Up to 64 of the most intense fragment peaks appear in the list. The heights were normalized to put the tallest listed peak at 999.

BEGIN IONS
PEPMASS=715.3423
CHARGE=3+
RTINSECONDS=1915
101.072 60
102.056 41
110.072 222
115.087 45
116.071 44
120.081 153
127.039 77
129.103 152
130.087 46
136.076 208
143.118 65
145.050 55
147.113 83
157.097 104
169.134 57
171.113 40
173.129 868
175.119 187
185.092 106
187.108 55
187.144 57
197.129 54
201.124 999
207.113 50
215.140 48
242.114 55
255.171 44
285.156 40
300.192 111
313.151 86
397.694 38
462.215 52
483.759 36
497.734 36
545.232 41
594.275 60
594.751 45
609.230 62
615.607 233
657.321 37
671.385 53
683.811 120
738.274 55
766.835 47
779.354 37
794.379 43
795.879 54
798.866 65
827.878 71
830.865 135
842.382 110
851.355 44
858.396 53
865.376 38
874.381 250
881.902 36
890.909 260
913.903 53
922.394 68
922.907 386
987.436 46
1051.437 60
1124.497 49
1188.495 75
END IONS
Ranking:
1. SIVPSGASTGVHEALEM[+15.9949]RDGD: very strong
Chemical formula: C87H142N26O35S
Monoisotopic mass: 2142.9852 Da
Mass error: +9.3 ppm
From protein: Enolase 1 (ENO1, P00924)
Measured neutral mass: 2143.005 Da
Peptide ends: one end was not made by the enzyme
Order not shown by the fragments: S1-I2, G6-A7, S8-V11, M17-D21
Peak identities: imm(E) at 102.056, imm(H) at 110.072, internal GV-CO at 129.103, internal GV at 157.097, internal VP-CO at 169.134, a2 at 173.129, internal PS at 185.092, internal VP at 197.129, b2 at 201.124, internal PSG at 242.114, b3 at 300.192, internal PSGA at 313.151, y5-CH4SO at 545.232, y10++ at 594.751, y5 at 609.230, y18+++ at 615.607, y6 at 738.274, y14++ at 766.835, y16-CH4SO++ at 798.866, y16++ at 830.865, y17-CH4SO++ at 842.382, y7 at 851.355, y8-CH4SO at 858.396, y17-H2O++ at 865.376, y17++ at 874.381, y18-CH4SO++ at 890.909, y18-H2O++ at 913.903, y8 at 922.394, y18++ at 922.907, y9-CH4SO at 987.436, y9 at 1051.437, y10-CH4SO at 1124.497, y10 at 1188.495

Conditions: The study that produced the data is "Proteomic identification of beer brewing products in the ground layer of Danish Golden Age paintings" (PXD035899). Sample details: material: painting ground layer (canvas). Proteins were digested with trypsin. MS instrument: Q Exactive HF | fragmentation: HCD.